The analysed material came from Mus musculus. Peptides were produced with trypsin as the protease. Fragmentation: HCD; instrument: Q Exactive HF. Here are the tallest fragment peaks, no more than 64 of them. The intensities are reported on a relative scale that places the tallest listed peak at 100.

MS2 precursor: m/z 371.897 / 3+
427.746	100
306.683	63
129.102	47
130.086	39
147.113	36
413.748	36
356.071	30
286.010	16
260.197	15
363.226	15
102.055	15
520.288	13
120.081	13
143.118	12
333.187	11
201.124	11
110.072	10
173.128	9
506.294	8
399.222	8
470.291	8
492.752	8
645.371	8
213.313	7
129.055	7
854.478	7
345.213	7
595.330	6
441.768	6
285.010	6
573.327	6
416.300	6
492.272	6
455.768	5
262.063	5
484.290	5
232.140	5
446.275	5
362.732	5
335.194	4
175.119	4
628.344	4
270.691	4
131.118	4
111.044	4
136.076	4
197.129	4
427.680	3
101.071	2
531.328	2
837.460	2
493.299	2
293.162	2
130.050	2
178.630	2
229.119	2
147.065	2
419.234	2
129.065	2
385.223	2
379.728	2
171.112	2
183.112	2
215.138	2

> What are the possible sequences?
- RRAIDLEIK | high

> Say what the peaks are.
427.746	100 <b7++>
306.683	63 <b5++>
129.102	47 <y1-H2O>
130.086	39 <y1-NH3>
147.113	36 <y1>
413.748	36 <?>
356.071	30 <?>
286.010	16 <?>
260.197	15 <y2>
363.226	15 <b6++>
102.055	15 <immonium E>
520.288	13 <?>
120.081	13 <?>
143.118	12 <?>
333.187	11 <?>
201.124	11 <int(ID-CO)>
110.072	10 <?>
173.128	9 <?>
506.294	8 <?>
399.222	8 <?>
470.291	8 <?>
492.752	8 <?>
645.371	8 <?>
213.313	7 <?>
129.055	7 <?>
854.478	7 <b7>
345.213	7 <?>
595.330	6 <b5-NH3>
441.768	6 <?>
285.010	6 <?>
573.327	6 <?>
416.300	6 <?>
492.272	6 <?>
455.768	5 <?>
262.063	5 <?>
484.290	5 <b8++>
232.140	5 <?>
446.275	5 <?>
362.732	5 <?>
335.194	4 <?>
175.119	4 <?>
628.344	4 <?>
270.691	4 <?>
131.118	4 <?>
111.044	4 <?>
136.076	4 <?>
197.129	4 <?>
427.680	3 <?>
101.071	2 <?>
531.328	2 <?>
837.460	2 <b7-NH3>
493.299	2 <?>
293.162	2 <?>
130.050	2 <?>
178.630	2 <?>
229.119	2 <int(ID)>
147.065	2 <?>
419.234	2 <b7-NH3++>
129.065	2 <?>
385.223	2 <?>
379.728	2 <?>
171.112	2 <?>
183.112	2 <?>
215.138	2 <?>

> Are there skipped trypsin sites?
2 in total, after R1 and R2.

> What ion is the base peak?
That peak, m/z 427.746, is b7++: the first 7 residues (RRAIDLE), charge 2+.